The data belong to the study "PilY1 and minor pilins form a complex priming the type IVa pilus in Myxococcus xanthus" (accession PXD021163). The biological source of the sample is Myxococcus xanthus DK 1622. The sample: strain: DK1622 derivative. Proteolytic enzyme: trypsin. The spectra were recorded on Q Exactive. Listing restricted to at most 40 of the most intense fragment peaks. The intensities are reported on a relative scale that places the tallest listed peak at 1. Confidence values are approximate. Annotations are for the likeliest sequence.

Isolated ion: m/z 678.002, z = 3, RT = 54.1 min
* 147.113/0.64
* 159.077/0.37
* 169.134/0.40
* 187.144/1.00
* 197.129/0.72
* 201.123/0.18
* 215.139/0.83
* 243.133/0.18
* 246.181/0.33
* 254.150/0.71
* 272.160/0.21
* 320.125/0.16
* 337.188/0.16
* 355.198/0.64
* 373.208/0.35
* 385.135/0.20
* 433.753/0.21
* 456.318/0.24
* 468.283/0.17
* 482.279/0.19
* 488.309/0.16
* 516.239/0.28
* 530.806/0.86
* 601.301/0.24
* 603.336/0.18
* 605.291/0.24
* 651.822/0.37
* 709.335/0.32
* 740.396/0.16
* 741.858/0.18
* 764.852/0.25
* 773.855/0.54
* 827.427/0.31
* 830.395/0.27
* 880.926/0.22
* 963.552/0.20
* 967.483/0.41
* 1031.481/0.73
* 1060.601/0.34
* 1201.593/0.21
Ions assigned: 147.113 is y_1, 246.181 is y_2, 488.309 is y_4, 603.336 is y_5, 740.396 is y_6, 827.427 is y_7, 1031.481 is y_9, 516.239 is y_9++, 1201.593 is y_11, 601.301 is y_11++, 651.822 is y_12++, 709.335 is y_13++, 773.855 is y_14++, 830.395 is y_15++, 880.926 is y_16++, 159.077 is b_2, 272.160 is b_3, 373.208 is b_4, 967.483 is y_9-CH4SO, 741.858 is y_14-CH4SO++, 764.852 is y_14-H2O++, 254.150 is b_3-H2O, 355.198 is b_4-H2O, 468.283 is b_5-H2O, 187.144 is TL-CO internal, 197.129 is TL-H2O internal, 215.139 is TL internal, 243.133 is IE internal
Plausible peptides: {"GTLTIEDTGIGM[Oxidation]SHDELVK": "99%"}
Modified residues: oxidation on M12
Chemical formula: C85H142N22O33S
Monoisotopic mass: 2030.9830 Da
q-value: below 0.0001
Neutral mass: 2030.984 Da